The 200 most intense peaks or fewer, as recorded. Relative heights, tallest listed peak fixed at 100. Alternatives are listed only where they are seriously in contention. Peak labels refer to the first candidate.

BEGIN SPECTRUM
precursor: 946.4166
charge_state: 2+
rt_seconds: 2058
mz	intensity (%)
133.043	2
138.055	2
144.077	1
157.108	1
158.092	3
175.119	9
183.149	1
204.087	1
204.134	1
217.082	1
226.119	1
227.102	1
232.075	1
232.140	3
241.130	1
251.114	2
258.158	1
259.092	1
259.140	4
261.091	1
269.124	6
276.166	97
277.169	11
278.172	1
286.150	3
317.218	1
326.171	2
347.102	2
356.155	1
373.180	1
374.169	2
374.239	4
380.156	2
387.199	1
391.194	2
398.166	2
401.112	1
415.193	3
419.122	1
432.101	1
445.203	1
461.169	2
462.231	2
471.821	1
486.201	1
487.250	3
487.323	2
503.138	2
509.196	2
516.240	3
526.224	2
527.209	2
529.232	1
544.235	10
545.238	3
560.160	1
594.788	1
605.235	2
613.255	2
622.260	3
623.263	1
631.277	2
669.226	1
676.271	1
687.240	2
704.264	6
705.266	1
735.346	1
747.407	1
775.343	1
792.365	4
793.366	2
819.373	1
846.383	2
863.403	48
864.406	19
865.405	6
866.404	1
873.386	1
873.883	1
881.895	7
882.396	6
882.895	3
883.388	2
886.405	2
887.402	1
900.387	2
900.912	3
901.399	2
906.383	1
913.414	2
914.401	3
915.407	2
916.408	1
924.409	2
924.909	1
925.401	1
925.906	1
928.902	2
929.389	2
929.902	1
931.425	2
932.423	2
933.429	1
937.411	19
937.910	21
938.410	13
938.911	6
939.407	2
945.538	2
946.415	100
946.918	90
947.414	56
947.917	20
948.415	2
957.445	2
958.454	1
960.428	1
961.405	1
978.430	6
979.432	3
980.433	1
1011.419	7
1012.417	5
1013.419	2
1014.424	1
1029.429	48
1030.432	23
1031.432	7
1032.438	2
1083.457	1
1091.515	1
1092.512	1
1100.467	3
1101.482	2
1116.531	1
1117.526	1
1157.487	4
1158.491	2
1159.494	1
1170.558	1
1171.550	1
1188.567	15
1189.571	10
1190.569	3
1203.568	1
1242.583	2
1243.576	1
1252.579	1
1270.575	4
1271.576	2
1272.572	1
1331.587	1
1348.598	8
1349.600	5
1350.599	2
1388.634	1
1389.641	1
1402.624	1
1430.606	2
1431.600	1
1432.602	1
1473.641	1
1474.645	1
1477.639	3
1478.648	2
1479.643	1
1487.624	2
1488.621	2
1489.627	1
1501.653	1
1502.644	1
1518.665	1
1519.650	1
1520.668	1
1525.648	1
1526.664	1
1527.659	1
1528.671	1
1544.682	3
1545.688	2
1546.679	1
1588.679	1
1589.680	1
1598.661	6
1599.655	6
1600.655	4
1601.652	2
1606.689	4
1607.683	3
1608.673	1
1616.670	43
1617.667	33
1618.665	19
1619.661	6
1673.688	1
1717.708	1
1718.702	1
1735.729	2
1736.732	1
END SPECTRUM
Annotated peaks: 175.119 is y1, 276.166 is y2, 391.194 is y3, 462.231 is y4, 622.260 is y5, 735.346 is y6, 792.365 is y7, 863.403 is y8, 978.430 is y9, 1091.515 is y10, 1188.567 is y11, 594.788 is y11 2+, 1348.598 is y12, 1477.639 is y13, 1606.689 is y14, 881.895 is y15 2+, 286.150 is b2, 415.193 is b3, 544.235 is b4, 704.264 is b5, 914.401 is b7, 1029.429 is b8, 1100.467 is b9, 1157.487 is b10, 1270.575 is b11, 1430.606 is b12, 1501.653 is b13, 1616.670 is b14, 1717.708 is b15, 157.108 is y1-H2O, 158.092 is y1-NH3, 259.140 is y2-NH3, 373.180 is y3-H2O, 374.169 is y3-NH3, 445.203 is y4-NH3, 605.235 is y5-NH3, 775.343 is y7-NH3, 846.383 is y8-NH3, 960.428 is y9-H2O, 961.405 is y9-NH3, 1170.558 is y11-H2O, 1171.550 is y11-NH3, 1588.679 is y14-H2O, 873.386 is y15-NH3 2+, 269.124 is b2-NH3, 398.166 is b3-NH3, 526.224 is b4-H2O, 527.209 is b4-NH3, 687.240 is b5-NH3, 1011.419 is b8-H2O, 1598.661 is b14-H2O, 258.158 is a2, 387.199 is a3, 516.240 is a4, 676.271 is a5, 886.405 is a7, 1242.583 is a11, 1473.641 is a13, 937.411 is p-H2O 2+, 946.415 is p 2+, 217.082 is internal DT, 232.075 is internal C(+57.02)A, 259.092 is internal EE, 326.171 is internal PLD, 347.102 is internal C(+57.02)AD, 401.112 is internal EEC(+57.02)-H2O, 419.122 is internal EEC(+57.02), 486.201 is internal C(+57.02)PLD, 133.043 is imm(C(cam)), 277.169 is y2 isotope, 278.172 is y2 2nd isotope, 545.238 is b4 isotope, 623.263 is y5 isotope, 705.266 is b5 isotope, 793.366 is y7 isotope, 864.406 is y8 isotope, 865.405 is y8 2nd isotope, 866.404 is y8 3rd isotope, 873.883 is y15-NH3 2+ isotope, 882.396 is y15 2+ isotope, 882.895 is y15 2+ 2nd isotope, 887.402 is a7 isotope, 915.407 is b7 isotope, 916.408 is b7 2nd isotope, 937.910 is p-H2O 2+ isotope, 938.410 is p-H2O 2+ 2nd isotope, 938.911 is p-H2O 2+ 3rd isotope, 946.918 is p 2+ isotope, 947.414 is p 2+ 2nd isotope, 947.917 is p 2+ 3rd isotope, 979.432 is y9 isotope, 980.433 is y9 2nd isotope, 1012.417 is b8-H2O isotope, 1013.419 is b8-H2O 2nd isotope, 1014.424 is b8-H2O 3rd isotope, 1030.432 is b8 isotope, 1031.432 is b8 2nd isotope, 1032.438 is b8 3rd isotope, 1092.512 is y10 isotope, 1158.491 is b10 isotope, 1159.494 is b10 2nd isotope, 1189.571 is y11 isotope, 1190.569 is y11 2nd isotope, 1243.576 is a11 isotope, 1271.576 is b11 isotope, 1272.572 is b11 2nd isotope, 1349.600 is y12 isotope, 1350.599 is y12 2nd isotope, 1431.600 is b12 isotope, 1432.602 is b12 2nd isotope, 1474.645 is a13 isotope, 1478.648 is y13 isotope, 1479.643 is y13 2nd isotope, 1502.644 is b13 isotope, 1589.680 is y14-H2O isotope, 1599.655 is b14-H2O isotope, 1600.655 is b14-H2O 2nd isotope, 1601.652 is b14-H2O 3rd isotope, 1607.683 is y14 isotope, 1608.673 is y14 2nd isotope, 1617.667 is b14 isotope, 1618.665 is b14 2nd isotope, 1619.661 is b14 3rd isotope, 1718.702 is b15 isotope
Putative peptide: EREEC(+57.02)PLDAGLC(+57.02)ADTR
ID confidence: secure, 99%
Lower-ranked matches: n/a
PTMs: carbamidomethylation on C5 and carbamidomethylation on C12 | Molecular formula: C74H122N24O30S2 | Calculated monoisotopic mass: 1890.8200 Da | Mass error: -0.7 ppm | Bonds covered: 15 of 15 | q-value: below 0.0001

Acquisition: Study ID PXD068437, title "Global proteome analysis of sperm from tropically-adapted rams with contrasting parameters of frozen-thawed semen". The sample derives from Ovis aries. Conditions of this sample: strain: hair sheep. For digestion, trypsin was used. Data acquired on Q Exactive Plus.